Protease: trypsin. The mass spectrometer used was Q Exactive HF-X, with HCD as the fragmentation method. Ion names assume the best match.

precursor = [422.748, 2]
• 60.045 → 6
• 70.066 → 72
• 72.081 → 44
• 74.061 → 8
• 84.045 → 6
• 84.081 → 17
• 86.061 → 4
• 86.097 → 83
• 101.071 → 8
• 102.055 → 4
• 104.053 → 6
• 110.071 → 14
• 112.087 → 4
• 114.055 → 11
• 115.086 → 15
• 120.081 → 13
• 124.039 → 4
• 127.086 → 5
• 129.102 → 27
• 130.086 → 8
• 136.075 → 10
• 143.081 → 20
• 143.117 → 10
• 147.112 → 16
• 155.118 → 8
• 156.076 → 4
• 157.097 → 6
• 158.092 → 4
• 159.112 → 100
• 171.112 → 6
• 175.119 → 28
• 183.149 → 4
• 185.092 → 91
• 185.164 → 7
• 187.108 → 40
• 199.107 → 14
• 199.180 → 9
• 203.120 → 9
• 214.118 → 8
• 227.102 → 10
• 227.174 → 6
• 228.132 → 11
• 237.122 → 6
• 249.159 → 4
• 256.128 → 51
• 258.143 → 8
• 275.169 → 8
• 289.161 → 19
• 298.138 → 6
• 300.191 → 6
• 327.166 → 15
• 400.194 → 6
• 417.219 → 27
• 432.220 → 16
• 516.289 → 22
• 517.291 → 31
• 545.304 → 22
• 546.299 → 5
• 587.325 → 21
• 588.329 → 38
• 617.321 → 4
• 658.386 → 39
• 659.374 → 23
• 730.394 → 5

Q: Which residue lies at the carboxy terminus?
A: R, that is, arginine.

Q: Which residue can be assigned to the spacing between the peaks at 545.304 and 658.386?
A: The spacing of 113.082 matches leucine or isoleucine (L/I), whose residue mass is 113.084.

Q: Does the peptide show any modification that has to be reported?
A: No modifications to list.

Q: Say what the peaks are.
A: 175.119 is y1 +R; 432.220 is y3 +QE; 545.304 is y4 +L; 658.386 is y5 +L; 187.108 is b2 +SV; 300.191 is b3 +L; 158.092 is y1-17; 60.045 is a1; 159.112 is a2; 72.081 is Imm-V; 84.045 is Imm-E-18; 86.097 is Imm-L/I; 101.071 is Imm-Q; 102.055 is Imm-E; 112.087 is Imm-R-17

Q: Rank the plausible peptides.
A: SVLLQER [fairly confident, 95%]